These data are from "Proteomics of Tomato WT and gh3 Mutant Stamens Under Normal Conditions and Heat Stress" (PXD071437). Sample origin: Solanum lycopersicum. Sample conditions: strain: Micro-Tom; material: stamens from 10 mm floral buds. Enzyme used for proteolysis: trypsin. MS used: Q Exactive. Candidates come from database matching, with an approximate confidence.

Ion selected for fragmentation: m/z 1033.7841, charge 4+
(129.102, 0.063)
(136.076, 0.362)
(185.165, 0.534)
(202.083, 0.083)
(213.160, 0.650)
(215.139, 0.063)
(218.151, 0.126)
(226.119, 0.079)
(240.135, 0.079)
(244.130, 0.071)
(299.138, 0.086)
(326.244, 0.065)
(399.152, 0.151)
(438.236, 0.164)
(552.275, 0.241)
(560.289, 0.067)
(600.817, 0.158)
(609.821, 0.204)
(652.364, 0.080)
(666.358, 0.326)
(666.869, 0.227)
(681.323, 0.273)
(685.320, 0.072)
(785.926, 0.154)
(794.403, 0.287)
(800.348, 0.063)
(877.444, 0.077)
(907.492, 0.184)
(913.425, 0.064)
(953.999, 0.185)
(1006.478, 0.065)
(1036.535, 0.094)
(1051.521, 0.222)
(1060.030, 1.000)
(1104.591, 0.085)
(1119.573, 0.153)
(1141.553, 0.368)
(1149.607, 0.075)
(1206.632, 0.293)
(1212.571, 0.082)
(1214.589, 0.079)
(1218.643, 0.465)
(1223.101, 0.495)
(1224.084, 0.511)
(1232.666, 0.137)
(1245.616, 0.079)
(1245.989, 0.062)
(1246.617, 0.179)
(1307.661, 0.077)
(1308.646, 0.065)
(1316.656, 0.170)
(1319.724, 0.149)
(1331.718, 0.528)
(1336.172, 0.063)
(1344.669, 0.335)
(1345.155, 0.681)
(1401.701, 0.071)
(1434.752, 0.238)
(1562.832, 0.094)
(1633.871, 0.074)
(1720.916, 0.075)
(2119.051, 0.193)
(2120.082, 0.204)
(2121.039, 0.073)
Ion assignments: y_2 +AK = 218.151, y_4 +GY = 438.236, y_5 +N = 552.275, y_6 +E = 681.323, y_7 +I = 794.403, y_8 +L = 907.492, y_9 +E = 1036.535, y_10 +L = 1149.607, y_11 +G = 1206.632, y_12 +L = 1319.724, y_13 +D = 1434.752, y_14 +K = 1562.832, y_15 +A = 1633.871, y_16 +S = 1720.916, y_18(2+) +GE = 953.999, y_20 +PD = 2119.051, y_20(2+) = 1060.030, y_21(2+) +Y = 1141.553, y_22(2+) +Y = 1223.101, y_25(2+) +GSV = 1344.669, b_2 +IV = 213.160, b_3 +L = 326.244, b_10 = 1104.591, b_11 +N = 1218.643, b_11(2+) = 609.821, b_12 +L = 1331.718, b_12(2+) = 666.358, y_1-H2O = 129.102, y_20-NH3(2+) = 1051.521, y_22-NH3(2+) = 1214.589, b_11-H2O(2+) = 600.817, b_15-H2O(2+) = 785.926, a_2 = 185.165, internal SN = 202.083, internal DK = 244.130, internal PDGE = 399.152, imm(Y) = 136.076
Shortlist:
1) IVLEGVDKYSNLIGSVYYPDGESAKDLGLELIENGYAK (very high)
Modified residues: none | Chemical formula: C187H291N43O62 | Cleavages seen: 24 of 37 | Protein: Uncharacterized protein (A0A3Q7FTM5) | Taxon: Solanum lycopersicum | Observed mass: 4131.107 Da | Residues whose order the peaks leave open: I1-V2, E4-S10, G14-V16, P19-D20, G21-E22, G35-Y36, A37-K38